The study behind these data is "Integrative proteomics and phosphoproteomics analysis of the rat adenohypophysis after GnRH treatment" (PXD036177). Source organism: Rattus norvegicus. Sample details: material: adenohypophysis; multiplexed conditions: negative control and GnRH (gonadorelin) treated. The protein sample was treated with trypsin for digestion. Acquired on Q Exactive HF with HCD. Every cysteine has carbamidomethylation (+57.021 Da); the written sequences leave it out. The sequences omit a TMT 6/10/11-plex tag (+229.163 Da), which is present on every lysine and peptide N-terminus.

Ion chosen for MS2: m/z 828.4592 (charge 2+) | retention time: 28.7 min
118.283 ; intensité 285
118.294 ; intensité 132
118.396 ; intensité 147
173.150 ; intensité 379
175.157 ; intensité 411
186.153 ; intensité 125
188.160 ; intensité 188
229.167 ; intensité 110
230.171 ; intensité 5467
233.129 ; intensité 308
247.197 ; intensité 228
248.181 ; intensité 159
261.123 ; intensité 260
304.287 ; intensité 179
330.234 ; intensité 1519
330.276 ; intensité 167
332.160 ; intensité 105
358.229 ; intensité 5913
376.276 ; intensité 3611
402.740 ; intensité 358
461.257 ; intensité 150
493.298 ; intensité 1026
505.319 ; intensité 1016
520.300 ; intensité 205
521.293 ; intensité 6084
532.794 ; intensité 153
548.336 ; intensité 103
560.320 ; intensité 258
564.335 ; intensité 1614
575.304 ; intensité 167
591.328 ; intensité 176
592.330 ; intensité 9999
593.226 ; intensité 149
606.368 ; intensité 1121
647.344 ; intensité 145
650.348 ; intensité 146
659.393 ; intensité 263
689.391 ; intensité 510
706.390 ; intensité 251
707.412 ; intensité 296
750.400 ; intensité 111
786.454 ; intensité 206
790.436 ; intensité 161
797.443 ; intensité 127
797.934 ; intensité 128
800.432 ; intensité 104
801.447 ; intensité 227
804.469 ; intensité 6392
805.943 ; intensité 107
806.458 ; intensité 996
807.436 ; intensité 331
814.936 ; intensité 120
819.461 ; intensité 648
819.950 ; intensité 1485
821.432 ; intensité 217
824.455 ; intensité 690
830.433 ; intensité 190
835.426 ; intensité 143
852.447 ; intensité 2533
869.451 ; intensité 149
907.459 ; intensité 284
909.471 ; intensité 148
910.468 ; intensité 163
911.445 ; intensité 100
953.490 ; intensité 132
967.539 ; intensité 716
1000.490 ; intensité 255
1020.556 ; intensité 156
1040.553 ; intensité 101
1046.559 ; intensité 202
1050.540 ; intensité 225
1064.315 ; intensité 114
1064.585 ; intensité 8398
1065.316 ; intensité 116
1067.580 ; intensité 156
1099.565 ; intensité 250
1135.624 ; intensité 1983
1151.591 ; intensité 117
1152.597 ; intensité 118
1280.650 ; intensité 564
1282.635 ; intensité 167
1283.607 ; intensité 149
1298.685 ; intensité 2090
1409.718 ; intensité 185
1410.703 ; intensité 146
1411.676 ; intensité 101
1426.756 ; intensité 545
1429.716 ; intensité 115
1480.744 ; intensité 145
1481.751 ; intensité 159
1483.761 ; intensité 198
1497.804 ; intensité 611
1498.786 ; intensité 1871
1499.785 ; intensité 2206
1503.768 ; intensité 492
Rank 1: QYAPYPTTEK (high)
Elemental formula: C71[13C]8H120N14[15N]2O22 | Explained intensity: 78% | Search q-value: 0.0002 | Neutral mass: 1654.904 Da
Annotation: {"376.276": "y1", "505.319": "y2", "606.368": "y3", "707.412": "y4", "804.469": "y5", "402.740": "y5++", "967.539": "y6", "1064.585": "y7", "532.794": "y7++", "1135.624": "y8", "1298.685": "y9", "358.229": "b1", "521.293": "b2", "592.330": "b3", "852.447": "b5", "1050.540": "b7", "1151.591": "b8", "1280.650": "b9", "786.454": "y5-H2O", "575.304": "b3-NH3", "835.426": "b5-NH3", "330.234": "a1", "493.298": "a2", "564.335": "a3", "824.455": "a5", "819.950": "precursor-NH3++", "233.129": "PY-CO internal", "261.123": "PY internal", "332.160": "YAP internal", "230.171": "whole tag", "1152.597": "b8 M+1"}